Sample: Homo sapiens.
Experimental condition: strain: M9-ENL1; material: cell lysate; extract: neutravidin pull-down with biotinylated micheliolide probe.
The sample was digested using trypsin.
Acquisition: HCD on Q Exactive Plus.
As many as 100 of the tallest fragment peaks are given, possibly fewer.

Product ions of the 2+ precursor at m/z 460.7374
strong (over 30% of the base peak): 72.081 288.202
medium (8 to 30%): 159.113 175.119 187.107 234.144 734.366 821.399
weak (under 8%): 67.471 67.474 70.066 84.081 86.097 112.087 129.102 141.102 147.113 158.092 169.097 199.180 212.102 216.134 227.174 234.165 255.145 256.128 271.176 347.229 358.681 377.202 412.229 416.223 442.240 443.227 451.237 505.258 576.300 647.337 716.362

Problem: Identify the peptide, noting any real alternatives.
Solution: {"VSSAAQTEK": "99%"}

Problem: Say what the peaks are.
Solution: immonium V (72.081), immonium K-NH3 (84.081), y1-H2O (129.102), y1 (147.113), a2 (159.113), b2-H2O (169.097), b2 (187.107), b3-H2O (256.128), y7-H2O²⁺ (358.681), y3 (377.202), y4 (505.258), y5 (576.300), y6 (647.337), y7-H2O (716.362), y7 (734.366), y8 (821.399)

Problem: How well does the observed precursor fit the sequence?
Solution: m/z calculated: 460.7378. Resulting error: -0.9 ppm.

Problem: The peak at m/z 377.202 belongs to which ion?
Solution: The peak at m/z 377.202 is assigned to y3, which represents the last 3 residues (TEK), charge 1+.